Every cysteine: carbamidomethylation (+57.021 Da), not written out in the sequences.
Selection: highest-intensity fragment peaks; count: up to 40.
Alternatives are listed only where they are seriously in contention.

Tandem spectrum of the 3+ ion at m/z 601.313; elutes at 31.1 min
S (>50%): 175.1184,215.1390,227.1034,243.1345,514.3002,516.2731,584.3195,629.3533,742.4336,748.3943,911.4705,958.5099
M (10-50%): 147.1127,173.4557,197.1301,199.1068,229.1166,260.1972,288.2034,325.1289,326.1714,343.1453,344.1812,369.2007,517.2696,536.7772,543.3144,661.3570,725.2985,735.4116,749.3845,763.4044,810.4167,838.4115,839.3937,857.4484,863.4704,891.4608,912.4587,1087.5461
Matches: {"RTLATGYQYSFPELR": "99%"}
PTMs: none
Explained intensity: 29%
Backbone bonds with an ion: 8 of 14
Assignments: 175.1184 -> y1+, 288.2034 -> y2+, 514.3002 -> y4+, 543.3144 -> b5+, 661.3570 -> y5+, 735.4116 -> a7+, 748.3943 -> y6+, 763.4044 -> b7+, 863.4704 -> a8+, 891.4608 -> b8+, 911.4705 -> y7+

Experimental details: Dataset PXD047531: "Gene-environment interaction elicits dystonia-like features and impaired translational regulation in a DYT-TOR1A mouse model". Source species: Mus musculus. Tissue lysed in RIPA buffer, acetone precipitated, reduced and alkylated, separated by SDS-PAGE, each lane cut into 15 slices and digested in-gel with trypsin; nanoLC-MS/MS on Orbitrap Fusion, 30 min C18 gradient, HCD, data-dependent label-free acquisition. Proteolytic enzyme: trypsin. Measured on Orbitrap Fusion (HCD).